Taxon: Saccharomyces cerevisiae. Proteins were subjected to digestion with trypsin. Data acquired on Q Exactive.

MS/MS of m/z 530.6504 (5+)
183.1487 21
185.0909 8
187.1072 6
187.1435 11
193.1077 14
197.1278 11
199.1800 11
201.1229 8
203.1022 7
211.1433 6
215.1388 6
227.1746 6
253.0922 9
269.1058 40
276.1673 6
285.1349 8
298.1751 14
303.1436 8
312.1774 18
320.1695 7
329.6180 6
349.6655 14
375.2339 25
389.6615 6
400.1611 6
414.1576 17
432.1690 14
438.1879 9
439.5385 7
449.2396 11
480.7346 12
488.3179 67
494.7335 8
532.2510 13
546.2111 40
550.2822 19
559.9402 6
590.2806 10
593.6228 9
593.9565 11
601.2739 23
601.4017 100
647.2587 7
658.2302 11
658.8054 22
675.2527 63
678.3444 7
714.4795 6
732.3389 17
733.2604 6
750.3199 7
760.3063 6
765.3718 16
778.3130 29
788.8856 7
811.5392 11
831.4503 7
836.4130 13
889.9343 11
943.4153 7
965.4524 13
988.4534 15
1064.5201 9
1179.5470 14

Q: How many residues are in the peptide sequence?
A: Peptide length = 22 residues.

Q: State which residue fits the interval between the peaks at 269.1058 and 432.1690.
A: The spacing of 163.0632 matches tyrosine (Y), whose residue mass is 163.0633.

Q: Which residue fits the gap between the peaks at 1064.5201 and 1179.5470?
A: Here the gap is 115.0269, a match for aspartate (D) with its residue mass of 115.0269.

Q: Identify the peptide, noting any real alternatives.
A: HMYNEPVTTLFHDVEASQTHHR 99%

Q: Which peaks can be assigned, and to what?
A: 675.25 b5+; 269.11 b2+; 546.21 b4+; 658.81 y11++; 550.28 y4+; 312.18 y2+; 732.34 y12++; 414.16 b3-H2O+; 765.37 y6+; 1179.55 y10+; 298.18 int(PVT); 432.17 b3+; 836.41 y7+; 965.45 y8+; 593.96 y15+++ 13C; 187.14 int(TL-CO); 449.24 y3+; 889.93 y15++; 658.23 b5-NH3+; 197.13 int(PV); 590.28 y10++; 1064.52 y9+; 593.62 y15+++; 253.09 int(HD); 285.13 int(FH); 201.12 int(VT); 185.09 int(TT-H2O); 788.89 y13++; 678.34 y5+; 203.10 int(TT); 439.54 y11+++; 647.26 a5+; 559.94 y14+++; 215.14 int(TL); 329.62 b5-NH3++; 400.16 int(FHD)

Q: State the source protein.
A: Arginine permease CAN1 (CAN1, P04817), residues 14 to 35.

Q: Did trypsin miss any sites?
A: None present.

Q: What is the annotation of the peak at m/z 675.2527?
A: The peak at m/z 675.2527 is the ion b5+, which here means the first 5 residues (HMYNE), charge 1+.